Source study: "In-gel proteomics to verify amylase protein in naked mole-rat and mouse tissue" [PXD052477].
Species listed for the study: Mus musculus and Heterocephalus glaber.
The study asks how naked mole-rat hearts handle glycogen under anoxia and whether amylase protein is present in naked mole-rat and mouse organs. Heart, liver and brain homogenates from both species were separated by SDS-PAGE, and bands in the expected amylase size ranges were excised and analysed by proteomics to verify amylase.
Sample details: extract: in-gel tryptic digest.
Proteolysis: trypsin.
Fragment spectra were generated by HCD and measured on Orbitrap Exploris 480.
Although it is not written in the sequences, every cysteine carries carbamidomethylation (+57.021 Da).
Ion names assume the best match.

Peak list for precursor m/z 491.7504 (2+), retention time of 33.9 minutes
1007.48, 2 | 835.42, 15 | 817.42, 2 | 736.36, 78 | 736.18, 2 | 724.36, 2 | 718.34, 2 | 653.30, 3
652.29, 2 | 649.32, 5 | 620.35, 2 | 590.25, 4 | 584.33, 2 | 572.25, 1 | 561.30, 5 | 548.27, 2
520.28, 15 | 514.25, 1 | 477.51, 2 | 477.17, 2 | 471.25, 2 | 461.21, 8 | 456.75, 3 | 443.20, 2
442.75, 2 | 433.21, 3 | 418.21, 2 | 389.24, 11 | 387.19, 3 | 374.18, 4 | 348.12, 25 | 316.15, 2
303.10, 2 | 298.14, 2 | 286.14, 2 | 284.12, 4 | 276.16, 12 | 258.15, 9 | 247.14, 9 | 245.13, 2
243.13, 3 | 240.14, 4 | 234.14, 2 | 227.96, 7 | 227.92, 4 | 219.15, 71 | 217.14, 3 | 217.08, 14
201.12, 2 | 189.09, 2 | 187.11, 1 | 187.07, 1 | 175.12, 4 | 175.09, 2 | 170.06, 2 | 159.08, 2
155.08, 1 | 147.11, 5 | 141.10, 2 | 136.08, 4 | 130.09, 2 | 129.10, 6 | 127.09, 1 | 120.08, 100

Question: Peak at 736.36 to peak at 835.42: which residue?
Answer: A difference of 99.06 is observed; it matches valine (V), residue mass 99.07.

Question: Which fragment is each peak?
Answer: 147.11 = y1+; 276.16 = y2+; 389.24 = y3+; 520.28 = y4+; 649.32 = y5+; 736.36 = y6+; 835.42 = y7+; 418.21 = y7++; 247.14 = b2+; 129.10 = y1-H2O+; 130.09 = y1-NH3+; 258.15 = y2-H2O+; 718.34 = y6-H2O+; 817.42 = y7-H2O+; 219.15 = a2+; 187.11 = int. VS; 189.09 = int. SE-CO; 217.08 = int. SE; 217.14 = int. ML-CO; 243.13 = int. LE; 245.13 = int. ML; 348.12 = int. SEM; 374.18 = int. EML; 461.21 = int. SEML; 120.08 = F immonium

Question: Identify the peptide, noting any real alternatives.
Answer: FVSEMLEK (firm)

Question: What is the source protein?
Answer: Guanine deaminase (Gda, A0AAX6NWD1, Heterocephalus glaber), residues 270 to 277 (shared; other genes: 1).

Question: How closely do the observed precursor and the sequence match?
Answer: Calculated m/z: 491.7493; error: +2.2 ppm.

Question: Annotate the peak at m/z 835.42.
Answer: The ion y7+ accounts for m/z 835.42: the last 7 residues (VSEMLEK), charge 1+.

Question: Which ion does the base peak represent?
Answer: mz=120.08; ion=F immonium; description=the immonium ion of phenylalanine